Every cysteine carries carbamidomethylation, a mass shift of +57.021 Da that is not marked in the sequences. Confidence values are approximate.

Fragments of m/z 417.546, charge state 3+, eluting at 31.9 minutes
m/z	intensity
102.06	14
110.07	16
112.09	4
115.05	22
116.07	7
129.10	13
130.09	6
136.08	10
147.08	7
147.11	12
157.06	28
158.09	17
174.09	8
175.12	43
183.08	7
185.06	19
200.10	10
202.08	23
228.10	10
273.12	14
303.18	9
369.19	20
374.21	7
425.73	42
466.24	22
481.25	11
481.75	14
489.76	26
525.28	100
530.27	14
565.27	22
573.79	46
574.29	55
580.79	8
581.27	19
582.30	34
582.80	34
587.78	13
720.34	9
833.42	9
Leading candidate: SNAQIRDYQR
Certainty: almost certain
PTMs: none
Chemical formula: C51H83N19O18
Share of listed intensity explained: 72%
Cleavages seen: 9 of 9
Protein: FERM, ARHGEF and pleckstrin domain-containing protein 1 (FARP1, Q9Y4F1)
Location: 613-622
Species: Homo sapiens
Precursor neutral mass: 1249.616 Da
Labelled peaks:
112.09 → R-NH3 immonium
136.08 → Y immonium
158.09 → y1-NH3
174.09 → a2
175.12 → y1
185.06 → b2-NH3
200.10 → internal AQ
202.08 → b2
273.12 → b3
303.18 → y2
369.19 → y5++
425.73 → y6++
466.24 → y3
481.25 → y7-NH3++
489.76 → y7++
525.28 → y8++
573.79 → y9-NH3++
574.29 → y9-NH3++ isotope
581.27 → y4
582.30 → y9++
582.80 → y9++ isotope
720.34 → y5-NH3

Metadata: The biological source of the sample is Homo sapiens. HLA class I peptidomes were profiled by immunoprecipitation and LC-MS/MS across several cancer cell lines and primary fibroblasts to examine how protein abundance and turnover shape antigen presentation. Peptides from multiple allelic binding specificities were identified, and binding motifs were determined. Experimental condition: material: cells; extract: HLA class I bound peptides (immunoprecipitation); fraction: SCX fraction 2. Fragmentation used: HCD.